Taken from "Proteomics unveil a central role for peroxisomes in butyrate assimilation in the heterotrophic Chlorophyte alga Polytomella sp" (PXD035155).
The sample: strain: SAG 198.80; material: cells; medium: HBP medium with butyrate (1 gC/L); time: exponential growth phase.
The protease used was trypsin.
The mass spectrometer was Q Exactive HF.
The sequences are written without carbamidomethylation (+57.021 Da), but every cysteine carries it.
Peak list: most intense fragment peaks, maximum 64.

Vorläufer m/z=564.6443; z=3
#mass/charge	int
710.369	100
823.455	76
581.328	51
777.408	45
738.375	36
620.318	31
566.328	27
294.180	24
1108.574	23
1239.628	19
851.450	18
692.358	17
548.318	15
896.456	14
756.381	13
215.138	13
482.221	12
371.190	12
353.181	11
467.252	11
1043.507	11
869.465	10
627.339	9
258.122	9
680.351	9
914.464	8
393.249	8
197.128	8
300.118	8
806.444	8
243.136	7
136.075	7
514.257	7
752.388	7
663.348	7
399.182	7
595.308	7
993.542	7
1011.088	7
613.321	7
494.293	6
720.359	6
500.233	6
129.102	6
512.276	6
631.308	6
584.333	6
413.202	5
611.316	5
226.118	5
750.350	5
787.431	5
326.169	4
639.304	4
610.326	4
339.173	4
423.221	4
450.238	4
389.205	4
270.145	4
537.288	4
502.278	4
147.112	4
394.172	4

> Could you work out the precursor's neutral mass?
1690.911 Da, calculated as (m/z − 1.00728) × 3.

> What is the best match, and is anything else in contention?
EINKVN[Deamidated]GIIESTVFK
How sure: 0.98
Close rivals: none close

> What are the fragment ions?
y1-H2O+	129.102
y1+	147.112
y3++	197.128
a2+	215.138
b2+	243.136
y2+	294.180
y3+	393.249
b4-H2O+	467.252
y4+	494.293
b5-H2O+	566.328
y5+	581.328
b5+	584.333
y6-H2O+	692.358
y6+	710.369
b7-H2O+	738.375
b7+	756.381
y7-NH3+	806.444
y7+	823.455
b8-H2O+	851.450
b8+	869.465
y9+	993.542
y10+	1108.574

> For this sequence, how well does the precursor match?
The theoretical m/z is 564.6453, which gives an error of -1.8 ppm.

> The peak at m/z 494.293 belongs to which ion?
The ion observed at m/z 494.293 is y4+. It represents the last 4 residues (TVFK), charge 1+.